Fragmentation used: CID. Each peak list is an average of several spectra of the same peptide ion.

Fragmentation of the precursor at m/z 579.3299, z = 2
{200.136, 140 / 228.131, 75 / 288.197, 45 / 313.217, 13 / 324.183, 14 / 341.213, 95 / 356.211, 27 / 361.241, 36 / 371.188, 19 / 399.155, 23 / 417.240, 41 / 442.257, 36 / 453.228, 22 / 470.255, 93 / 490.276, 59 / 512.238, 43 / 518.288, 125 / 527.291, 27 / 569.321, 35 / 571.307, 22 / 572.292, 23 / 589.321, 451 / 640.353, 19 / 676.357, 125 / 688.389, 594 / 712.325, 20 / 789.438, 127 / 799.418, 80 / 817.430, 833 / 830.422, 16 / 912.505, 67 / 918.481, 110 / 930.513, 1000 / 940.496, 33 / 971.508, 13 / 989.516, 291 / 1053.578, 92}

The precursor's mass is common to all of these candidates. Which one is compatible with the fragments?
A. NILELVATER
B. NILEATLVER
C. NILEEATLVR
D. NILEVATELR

The peptide is NILEVATELR (D).

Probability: 99%
Annotated peaks: y2 at 288.197 | y3 at 417.240 | y4 at 518.288 | y5 at 589.321 | y6 at 688.389 | y7 at 817.430 | y8 at 930.513 | b2 at 228.131 | b3 at 341.213 | b4 at 470.255 | b5 at 569.321 | b6 at 640.353 | y5-18 at 571.307 | y5-17 at 572.292 | y7-18 at 799.418 | y8-18 at 912.505 | b3-17 at 324.183 | b4-17 at 453.228 | a2 at 200.136 | a3 at 313.217 | a4 at 442.257 | internal ILE at 356.211